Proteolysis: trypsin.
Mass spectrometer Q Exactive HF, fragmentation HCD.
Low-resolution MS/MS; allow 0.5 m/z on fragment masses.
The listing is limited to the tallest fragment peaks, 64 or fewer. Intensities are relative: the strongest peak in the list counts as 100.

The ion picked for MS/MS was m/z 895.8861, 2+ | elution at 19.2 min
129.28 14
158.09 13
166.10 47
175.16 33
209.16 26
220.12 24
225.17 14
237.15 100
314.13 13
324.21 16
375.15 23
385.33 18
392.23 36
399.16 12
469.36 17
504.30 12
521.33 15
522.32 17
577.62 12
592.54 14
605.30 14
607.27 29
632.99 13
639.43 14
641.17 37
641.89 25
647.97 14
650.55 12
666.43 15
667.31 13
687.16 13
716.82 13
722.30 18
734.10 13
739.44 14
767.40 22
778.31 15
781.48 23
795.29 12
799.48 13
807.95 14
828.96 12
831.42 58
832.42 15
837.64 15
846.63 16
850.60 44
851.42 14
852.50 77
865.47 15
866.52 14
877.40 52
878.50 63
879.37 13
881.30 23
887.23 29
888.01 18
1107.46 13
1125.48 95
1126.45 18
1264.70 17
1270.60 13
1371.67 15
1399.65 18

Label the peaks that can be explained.
175.16 (y1), 392.23 (y3), 521.33 (y4), 881.30 (y7), 1125.48 (y9), 641.17 (y10^2+), 846.63 (y14^2+), 237.15 (b2), 324.21 (b3), 666.43 (b6), 1270.60 (b11), 1399.65 (b12), 158.09 (y1-17), 375.15 (y3-17), 504.30 (y4-17), 1107.46 (y9-18), 209.16 (a2), 1371.67 (a12), 1126.45 (y9 isotope)

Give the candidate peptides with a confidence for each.
  VHSGERPFAC(cam)EEC(cam)GR (secure, 99%)

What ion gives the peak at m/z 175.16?
It is y1 at m/z 175.16: the last residue (R), charge 1+.

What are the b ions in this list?
b2, b3, b6, b11 and b12.

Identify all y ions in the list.
y1, y3, y4, y7, y9, y10 and y14.